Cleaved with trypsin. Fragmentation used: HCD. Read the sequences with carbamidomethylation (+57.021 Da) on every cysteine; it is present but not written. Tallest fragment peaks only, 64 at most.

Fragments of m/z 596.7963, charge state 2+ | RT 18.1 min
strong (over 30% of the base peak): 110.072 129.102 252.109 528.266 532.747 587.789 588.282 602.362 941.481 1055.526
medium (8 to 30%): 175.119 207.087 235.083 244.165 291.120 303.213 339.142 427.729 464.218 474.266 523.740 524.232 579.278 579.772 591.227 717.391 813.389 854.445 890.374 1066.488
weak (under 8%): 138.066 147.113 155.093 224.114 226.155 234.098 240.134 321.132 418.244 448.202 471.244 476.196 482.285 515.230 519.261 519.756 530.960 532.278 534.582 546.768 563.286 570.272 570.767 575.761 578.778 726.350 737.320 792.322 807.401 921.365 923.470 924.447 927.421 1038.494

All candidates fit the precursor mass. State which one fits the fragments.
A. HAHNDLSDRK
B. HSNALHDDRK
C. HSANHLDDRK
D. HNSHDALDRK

The peptide is HNSHDALDRK (D).

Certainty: confident
Marked peaks:
ion	m/z
Imm-H	110.072
y1-H2O	129.102
y1	147.113
a2	224.114
b2-H2O	234.098
b2-NH3	235.083
b2	252.109
y2	303.213
b3-H2O	321.132
b3	339.142
y3	418.244
y7++	427.729
a4	448.202
y8++	471.244
b4	476.196
b9-NH3++	515.230
y9-H2O++	519.261
y9-NH3++	519.756
b9++	523.740
y9++	528.266
precursor-H2O++	587.789
precursor-NH3++	588.282
b5	591.227
y5	602.362
y6	717.391
y7	854.445
b8	890.374
y8-H2O	923.470
y8-NH3	924.447
y8	941.481
y9-NH3	1038.494
y9	1055.526